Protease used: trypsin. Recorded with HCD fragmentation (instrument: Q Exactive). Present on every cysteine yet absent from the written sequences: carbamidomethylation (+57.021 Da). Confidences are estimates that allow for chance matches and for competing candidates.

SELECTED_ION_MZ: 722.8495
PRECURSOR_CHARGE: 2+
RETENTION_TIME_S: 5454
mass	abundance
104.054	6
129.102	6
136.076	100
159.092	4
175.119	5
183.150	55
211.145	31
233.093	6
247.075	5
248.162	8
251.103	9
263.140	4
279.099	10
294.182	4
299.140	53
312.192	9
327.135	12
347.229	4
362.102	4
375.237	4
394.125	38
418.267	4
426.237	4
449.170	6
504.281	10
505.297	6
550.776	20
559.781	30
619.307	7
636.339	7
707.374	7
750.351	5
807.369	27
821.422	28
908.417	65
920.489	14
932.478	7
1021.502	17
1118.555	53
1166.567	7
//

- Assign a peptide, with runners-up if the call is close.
  YYPLTGMDEVTR
Conf.: almost certain

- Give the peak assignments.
  y1+ at 175.119, y3+ at 375.237, y4+ at 504.281, y5+ at 619.307, y6+ at 750.351, y7+ at 807.369, y8+ at 908.417, y9+ at 1021.502, y10+ at 1118.555, y10++ at 559.781, b2+ at 327.135, y10-H2O++ at 550.776, a2+ at 299.140, PL-CO internal at 183.150, PL internal at 211.145, MD internal at 247.075, PLT-H2O internal at 294.182, PLT internal at 312.192, M immonium at 104.054, Y immonium at 136.076
Likely interfering peptide: YDDMVNAMSAVTK (2+, m/z 722.83): y2+ at 248.162, b2+ at 279.099, y3+ at 347.229, b3+ at 394.125, y4+ at 418.267, y5+ at 505.297, y6+ at 636.339, y7+ at 707.374, y8+ at 821.422, y9+ at 920.489